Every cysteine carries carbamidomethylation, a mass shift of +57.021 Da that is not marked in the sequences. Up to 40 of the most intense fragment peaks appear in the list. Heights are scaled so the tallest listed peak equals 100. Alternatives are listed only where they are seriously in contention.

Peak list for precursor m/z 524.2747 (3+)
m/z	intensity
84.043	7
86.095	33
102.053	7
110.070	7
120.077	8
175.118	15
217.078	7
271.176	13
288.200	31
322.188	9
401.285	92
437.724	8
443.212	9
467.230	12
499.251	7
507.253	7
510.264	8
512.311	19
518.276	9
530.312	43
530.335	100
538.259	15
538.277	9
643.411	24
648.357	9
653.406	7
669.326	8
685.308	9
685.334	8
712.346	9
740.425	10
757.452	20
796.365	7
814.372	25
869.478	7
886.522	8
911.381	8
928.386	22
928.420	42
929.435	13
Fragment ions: y_1 175.118; y_2 288.200; y_3 401.285; y_4 530.335; y_5 643.411; y_6 757.452; b_2 217.078; b_4 467.230; b_5 538.259; b_6 685.334; b_7 814.372; b_8 928.420; y_2-NH3 271.176; y_4-H2O 512.311; y_6-NH3 740.425; y_7-NH3 869.478; b_7-H2O 796.365; b_8-NH3 911.381; a_5 510.264; parent-H2O^3 518.276; int. LHA 322.188; imm E-H2O 84.043; imm L/I 86.095; imm E 102.053; imm H 110.070
Candidate: TDLHAFENLEIIR
Match confidence: firm, 99%
PTMs: none | Chemical formula: C70H111N19O22 | Precursor mass error: -8.2 ppm | Cleavages seen: 10 of 12 | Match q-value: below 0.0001 | Source protein: Epidermal growth factor receptor (EGFR, P00533) | Organism: Homo sapiens | Precursor neutral mass: 1569.802 Da

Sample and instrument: Biological source: Homo sapiens. Proteolysis: trypsin. The measurements were made on TripleTOF 5600.